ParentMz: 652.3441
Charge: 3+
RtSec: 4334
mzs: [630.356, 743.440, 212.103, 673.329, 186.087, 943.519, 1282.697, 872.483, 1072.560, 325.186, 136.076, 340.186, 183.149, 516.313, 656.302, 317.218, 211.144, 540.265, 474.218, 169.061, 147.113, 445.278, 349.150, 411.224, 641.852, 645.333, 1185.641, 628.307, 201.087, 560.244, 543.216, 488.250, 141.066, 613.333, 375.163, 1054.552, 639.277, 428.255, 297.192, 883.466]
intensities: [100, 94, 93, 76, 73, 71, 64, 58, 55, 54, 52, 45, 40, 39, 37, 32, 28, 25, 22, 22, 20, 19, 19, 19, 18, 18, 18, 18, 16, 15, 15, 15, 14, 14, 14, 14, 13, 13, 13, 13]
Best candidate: ANYPNIPLEAELNAQGIK
Probability: 99%
Modifications: none | Molecular formula: C87H139N23O28 | Precursor error: -2.8 ppm | Explained intensity: 93% | Cleavages seen: 14 of 17 | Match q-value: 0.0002 | Protein match: Endopeptidase PepO (pepO, D8DYM9) | Neutral mass: 1954.010 Da | Order taken from the database: A1-N2, P4-N5, G16-I17
Interpreted peaks:
* 136.076 = immonium Y
* 147.113 = y1
* 169.061 = b2-NH3
* 183.149 = internal IP-CO
* 186.087 = b2
* 201.087 = internal EA
* 211.144 = internal IP
* 212.103 = internal PN
* 317.218 = y3
* 325.186 = internal PNI
* 340.186 = internal PLE
* 349.150 = b3
* 375.163 = internal NYP
* 411.224 = internal PLEA
* 445.278 = y4
* 488.250 = internal YPNI
* 516.313 = y5
* 540.265 = internal PLEAE
* 543.216 = b5-NH3
* 560.244 = b5
* 613.333 = y6-NH3
* 630.356 = y6
* 641.852 = y12++
* 645.333 = a6
* 656.302 = b6-NH3
* 673.329 = b6
* 743.440 = y7
* 872.483 = y8
* 883.466 = b8
* 943.519 = y9
* 1054.552 = y10-H2O
* 1072.560 = y10
* 1185.641 = y11
* 1282.697 = y12

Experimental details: The sample comes from Segatella baroniae B14. Experimental condition: strain: B14; material: cells; medium: M2-B. Digested with trypsin. Instrument: Q Exactive HF; fragmentation: HCD.